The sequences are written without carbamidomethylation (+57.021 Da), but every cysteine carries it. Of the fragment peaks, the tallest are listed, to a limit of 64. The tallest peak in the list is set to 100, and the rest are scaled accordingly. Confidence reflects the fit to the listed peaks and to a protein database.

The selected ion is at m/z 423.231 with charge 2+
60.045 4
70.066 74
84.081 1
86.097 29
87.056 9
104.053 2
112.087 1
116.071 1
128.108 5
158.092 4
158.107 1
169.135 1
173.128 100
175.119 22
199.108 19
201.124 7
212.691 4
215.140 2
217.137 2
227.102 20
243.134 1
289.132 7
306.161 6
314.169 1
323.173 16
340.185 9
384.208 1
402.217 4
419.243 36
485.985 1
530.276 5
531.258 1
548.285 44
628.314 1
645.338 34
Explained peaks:
a1	60.045
P immonium	70.066
L/I immonium	86.097
M immonium	104.053
R-NH3 immonium	112.087
y1-NH3	158.092
a2	173.128
y1	175.119
int(PE-CO)	199.108
b2	201.124
int(EL-CO)	215.140
int(PE)	227.102
int(EL)	243.134
y2-NH3	289.132
y2	306.161
y5-H2O^2	314.169
y5^2	323.173
int(LPE)	340.185
y3-NH3	402.217
y3	419.243
y4-H2O	530.276
y4-NH3	531.258
y4	548.285
y5-NH3	628.314
y5	645.338
Best match: SLPELMR
Assignment confidence: 99%
Modifications: none; Molecular formula: C36H64N10O11S; Calculated mass: 844.4477 Da; Backbone bonds with an ion: 5 of 6; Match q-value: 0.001; From protein: DNA-binding response regulator, NarL/FixJ family, contains REC and HTH domains (SAMN04488557_2190, A0A1I7NHB8); Location: 195-201; Order not shown by the fragments: S1-L2

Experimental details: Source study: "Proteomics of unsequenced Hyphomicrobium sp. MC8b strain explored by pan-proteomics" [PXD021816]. Sample origin: Hyphomicrobium sp. MC8b. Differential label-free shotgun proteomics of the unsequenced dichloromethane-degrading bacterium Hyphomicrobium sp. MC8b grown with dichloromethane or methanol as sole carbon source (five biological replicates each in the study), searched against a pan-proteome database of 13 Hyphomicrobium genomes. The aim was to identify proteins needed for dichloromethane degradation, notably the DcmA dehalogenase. Conditions of this sample: strain: MC8b; material: cells; medium: mineral minimal medium; time: exponential phase; genome: PRJEB40967. Peptides were produced with trypsin as the protease. Measured on Q Exactive HF.